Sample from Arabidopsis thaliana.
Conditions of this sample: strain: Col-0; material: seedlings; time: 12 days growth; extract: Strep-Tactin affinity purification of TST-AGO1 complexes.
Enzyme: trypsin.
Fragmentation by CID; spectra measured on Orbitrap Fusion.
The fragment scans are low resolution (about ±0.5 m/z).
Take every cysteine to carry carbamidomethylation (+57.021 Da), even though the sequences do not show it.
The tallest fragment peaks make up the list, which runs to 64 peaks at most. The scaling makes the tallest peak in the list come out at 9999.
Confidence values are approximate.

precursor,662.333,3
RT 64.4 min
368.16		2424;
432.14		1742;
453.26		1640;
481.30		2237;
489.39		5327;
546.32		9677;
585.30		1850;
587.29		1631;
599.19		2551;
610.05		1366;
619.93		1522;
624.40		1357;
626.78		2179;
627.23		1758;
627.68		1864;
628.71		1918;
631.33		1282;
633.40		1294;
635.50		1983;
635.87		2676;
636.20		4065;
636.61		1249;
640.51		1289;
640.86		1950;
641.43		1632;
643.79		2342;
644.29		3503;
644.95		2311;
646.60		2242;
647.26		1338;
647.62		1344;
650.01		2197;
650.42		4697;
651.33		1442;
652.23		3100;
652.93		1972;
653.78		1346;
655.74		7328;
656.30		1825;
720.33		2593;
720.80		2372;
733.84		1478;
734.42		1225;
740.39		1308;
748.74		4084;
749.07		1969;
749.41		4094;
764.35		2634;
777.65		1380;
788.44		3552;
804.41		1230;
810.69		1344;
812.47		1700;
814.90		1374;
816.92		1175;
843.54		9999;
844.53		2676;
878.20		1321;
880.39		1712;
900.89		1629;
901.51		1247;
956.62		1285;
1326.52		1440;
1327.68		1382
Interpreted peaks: [(432.14, "y4"), (489.39, "y5 +G"), (546.32, "y6 +G"), (788.44, "y8 +EI"), (900.89, "y17^2+"), (764.35, "b7"), (1326.52, "b12"), (720.33, "b13^2+ +I"), (748.74, "b14^2+ +G"), (777.65, "b15^2+ +G"), (641.43, "y7-H2O"), (647.26, "b6-H2O"), (1327.68, "b12 isotope")]
Best match: ALAYDMVYNGVEIGGGSLR (fairly confident, 90%)
PTMs: none
Molecular formula: C87H137N23O28S
Theoretical neutral mass: 1983.9724 Da
Explained intensity: 25%
Bonds covered: 7 of 18